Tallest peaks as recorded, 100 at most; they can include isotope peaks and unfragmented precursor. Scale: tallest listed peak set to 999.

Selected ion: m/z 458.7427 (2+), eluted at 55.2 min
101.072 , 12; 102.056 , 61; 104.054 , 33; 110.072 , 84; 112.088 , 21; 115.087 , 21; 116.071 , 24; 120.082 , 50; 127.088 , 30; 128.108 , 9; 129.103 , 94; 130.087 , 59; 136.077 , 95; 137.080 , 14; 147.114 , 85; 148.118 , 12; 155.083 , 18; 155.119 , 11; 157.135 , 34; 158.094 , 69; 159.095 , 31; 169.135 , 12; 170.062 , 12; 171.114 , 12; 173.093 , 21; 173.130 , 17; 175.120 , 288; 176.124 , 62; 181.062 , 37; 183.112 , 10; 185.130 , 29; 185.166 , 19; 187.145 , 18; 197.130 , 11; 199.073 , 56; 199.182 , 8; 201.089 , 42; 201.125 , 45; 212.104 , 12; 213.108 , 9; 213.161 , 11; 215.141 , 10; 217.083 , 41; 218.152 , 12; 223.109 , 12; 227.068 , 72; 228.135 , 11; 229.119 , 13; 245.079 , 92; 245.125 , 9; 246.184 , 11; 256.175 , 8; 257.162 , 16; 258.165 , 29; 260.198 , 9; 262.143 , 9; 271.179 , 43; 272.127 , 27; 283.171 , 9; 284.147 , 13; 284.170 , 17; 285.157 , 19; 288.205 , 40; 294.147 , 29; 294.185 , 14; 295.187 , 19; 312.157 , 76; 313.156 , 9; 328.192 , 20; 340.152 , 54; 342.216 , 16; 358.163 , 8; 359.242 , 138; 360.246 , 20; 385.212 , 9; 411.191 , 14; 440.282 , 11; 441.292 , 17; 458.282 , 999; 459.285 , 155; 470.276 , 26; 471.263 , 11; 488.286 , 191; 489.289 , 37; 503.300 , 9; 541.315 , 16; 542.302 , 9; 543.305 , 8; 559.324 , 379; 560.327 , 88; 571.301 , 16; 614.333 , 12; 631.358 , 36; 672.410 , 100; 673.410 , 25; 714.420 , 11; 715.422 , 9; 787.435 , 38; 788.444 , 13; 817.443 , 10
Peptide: EDIAEAIR, 0.99
Elemental formula: C38H65N11O15
Monoisotopic mass: 915.4662 Da
Matched intensity: 46%
Cleavages seen: 7 of 7
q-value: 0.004
Protein: PPM-type phosphatase domain-containing protein (A0A8R2AJI2)
Protein's organism: Bombyx mori
Precursor neutral mass: 915.471 Da
Residues whose order the peaks leave open: none
Fragment ions: 559.324 [y5]; 175.120 [y1]; 488.286 [y4]; 359.242 [y3]; 672.410 [y6]; 245.079 [b2]; 560.327 [y5+i]; 227.068 [b2-H2O]; 158.094 [y1-NH3]; 176.124 [y1+i]; 102.056 [a1]; 340.152 [b3-H2O]; 201.125 [internal DI-CO]; 271.179 [y2-NH3]; 201.089 [internal AE]; 217.083 [a2]; 288.205 [y2]; 787.435 [y7]; 489.289 [y4+i]; 157.135 [internal IA-CO]; 185.130 [internal IA]; 272.127 [internal AEA]; 470.276 [y4-H2O]; 673.410 [y6+i]; 112.088 [imm(R-NH3)]; 173.093 [internal AE-CO]; 360.246 [y3+i]; 328.192 [y6-NH3²⁺]; 342.216 [y3-NH3]; 541.315 [y5-H2O]; 411.191 [b4-H2O]; 788.444 [y7+i]; 229.119 [internal DI]; 471.263 [y4-NH3]; 385.212 [internal IAEA]; 542.302 [y5-NH3]; 358.163 [b3]

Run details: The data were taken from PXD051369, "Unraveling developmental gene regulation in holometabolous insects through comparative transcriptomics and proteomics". The sample under study is from Bombyx mori. The sample was digested using trypsin. Fragment spectra were generated by HCD and measured on Orbitrap Exploris 480.